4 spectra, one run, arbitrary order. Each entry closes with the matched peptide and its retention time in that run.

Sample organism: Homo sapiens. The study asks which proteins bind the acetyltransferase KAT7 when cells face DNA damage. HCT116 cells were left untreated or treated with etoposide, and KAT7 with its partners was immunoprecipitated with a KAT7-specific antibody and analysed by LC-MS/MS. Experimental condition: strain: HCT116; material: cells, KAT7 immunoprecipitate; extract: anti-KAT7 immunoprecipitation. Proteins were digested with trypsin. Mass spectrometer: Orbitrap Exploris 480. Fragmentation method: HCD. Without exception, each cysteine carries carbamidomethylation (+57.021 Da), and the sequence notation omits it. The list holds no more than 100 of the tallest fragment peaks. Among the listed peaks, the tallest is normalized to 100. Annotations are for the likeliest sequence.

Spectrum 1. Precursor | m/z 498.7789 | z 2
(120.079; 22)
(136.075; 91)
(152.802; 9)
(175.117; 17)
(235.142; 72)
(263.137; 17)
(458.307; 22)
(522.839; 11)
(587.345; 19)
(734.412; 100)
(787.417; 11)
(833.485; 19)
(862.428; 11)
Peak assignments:
* 120.08 = F immonium
* 136.08 = Y immonium
* 175.12 = y_1
* 235.14 = a_2
* 263.14 = b_2
* 458.31 = y_4
* 587.35 = y_5
* 734.41 = y_6
* 833.49 = y_7
Best candidate: YVFEAVIR
Probability: 99%
Recorded at 38.7 min

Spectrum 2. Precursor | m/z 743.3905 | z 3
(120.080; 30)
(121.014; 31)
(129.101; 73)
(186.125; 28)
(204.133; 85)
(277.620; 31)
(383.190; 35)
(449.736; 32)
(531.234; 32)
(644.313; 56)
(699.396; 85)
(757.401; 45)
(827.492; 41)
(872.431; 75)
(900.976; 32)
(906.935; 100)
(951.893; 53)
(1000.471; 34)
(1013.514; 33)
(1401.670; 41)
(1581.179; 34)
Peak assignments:
* 129.10 = y_1-H2O
* 186.13 = y_2-H2O
* 204.13 = y_2
* 383.19 = internal PADV
* 531.23 = b_4
* 644.31 = b_5
* 699.40 = y_7
* 757.40 = b_6
* 827.49 = y_8
* 872.43 = b_7
* 906.94 = b_15++
* 1000.47 = b_8
* 1401.67 = b_11
Best candidate: RMENIIDQCLQKPADVIGK
Probability: 99%
Recorded at 36.9 min

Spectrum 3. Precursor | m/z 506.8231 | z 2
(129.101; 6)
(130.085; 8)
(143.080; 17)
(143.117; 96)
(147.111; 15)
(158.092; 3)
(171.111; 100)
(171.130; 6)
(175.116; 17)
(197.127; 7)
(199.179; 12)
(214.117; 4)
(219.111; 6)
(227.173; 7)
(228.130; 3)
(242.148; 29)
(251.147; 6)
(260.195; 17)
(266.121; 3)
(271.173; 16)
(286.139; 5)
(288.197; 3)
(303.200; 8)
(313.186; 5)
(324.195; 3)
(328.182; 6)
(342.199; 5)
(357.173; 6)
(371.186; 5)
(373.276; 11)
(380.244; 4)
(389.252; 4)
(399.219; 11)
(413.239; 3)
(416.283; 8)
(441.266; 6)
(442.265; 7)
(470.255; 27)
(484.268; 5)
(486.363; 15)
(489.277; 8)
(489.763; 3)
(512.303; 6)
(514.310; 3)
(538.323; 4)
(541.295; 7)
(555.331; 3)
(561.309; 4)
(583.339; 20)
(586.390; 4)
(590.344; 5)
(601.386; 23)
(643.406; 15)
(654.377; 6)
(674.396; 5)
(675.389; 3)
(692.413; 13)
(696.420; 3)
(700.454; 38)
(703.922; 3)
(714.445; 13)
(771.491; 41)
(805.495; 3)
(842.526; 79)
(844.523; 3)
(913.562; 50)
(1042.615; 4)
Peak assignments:
* 129.10 = y_1-H2O
* 130.09 = y_1-NH3
* 143.08 = internal AA
* 143.12 = a_2
* 147.11 = y_1
* 171.11 = b_2
* 214.12 = internal AAA
* 242.15 = b_3
* 260.20 = y_2
* 286.14 = internal AVD
* 313.19 = b_4
* 328.18 = internal VDL
* 342.20 = internal DLI
* 357.17 = internal AAVD
* 373.28 = y_3
* 399.22 = internal AVDL
* 441.27 = internal VDLI
* 486.36 = y_4
* 601.39 = y_5
* 700.45 = y_6
* 771.49 = y_7
* 842.53 = y_8
* 913.56 = y_9
Best candidate: VAAAVDLIIK
Probability: 99%
Another precursor seems to contribute: LLIHQSLAGGIIGVK (3+), giving b_2 227.17, y_3 303.20, y_4 416.28, y_6 586.39, y_7 643.41, y_8 714.45, y_11 1042.62
Recorded at 39.1 min

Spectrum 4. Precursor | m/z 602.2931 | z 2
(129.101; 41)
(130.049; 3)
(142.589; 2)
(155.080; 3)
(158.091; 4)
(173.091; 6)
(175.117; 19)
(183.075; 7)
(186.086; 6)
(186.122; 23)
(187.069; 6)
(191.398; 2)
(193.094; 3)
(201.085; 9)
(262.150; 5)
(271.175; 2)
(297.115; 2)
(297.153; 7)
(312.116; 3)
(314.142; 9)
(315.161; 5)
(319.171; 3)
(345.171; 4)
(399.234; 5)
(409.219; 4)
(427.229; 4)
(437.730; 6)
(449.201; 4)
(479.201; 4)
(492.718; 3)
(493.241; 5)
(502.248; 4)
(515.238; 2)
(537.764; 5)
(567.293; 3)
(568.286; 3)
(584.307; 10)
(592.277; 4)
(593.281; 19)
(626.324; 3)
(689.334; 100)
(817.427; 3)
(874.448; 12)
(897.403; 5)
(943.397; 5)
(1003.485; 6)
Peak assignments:
* 158.09 = y_1-NH3
* 173.09 = a_2
* 175.12 = y_1
* 183.08 = b_2-H2O
* 186.12 = internal GK
* 187.07 = internal EG
* 201.09 = b_2
* 297.15 = internal EGK-H2O
* 312.12 = b_3-H2O
* 315.16 = internal EGK
* 319.17 = y_3
* 345.17 = y_6++
* 409.22 = y_7++
* 437.73 = y_8++
* 479.20 = y_4
* 493.24 = y_9-H2O++
* 502.25 = y_9++
* 515.24 = b_5
* 537.76 = y_10++
* 592.28 = y_5
* 593.28 = p-H2O++
* 689.33 = y_6
* 817.43 = y_7
* 874.45 = y_8
* 1003.49 = y_9
Best candidate: EAEGKPLCSGR
Probability: 99%
Recorded at 11.5 min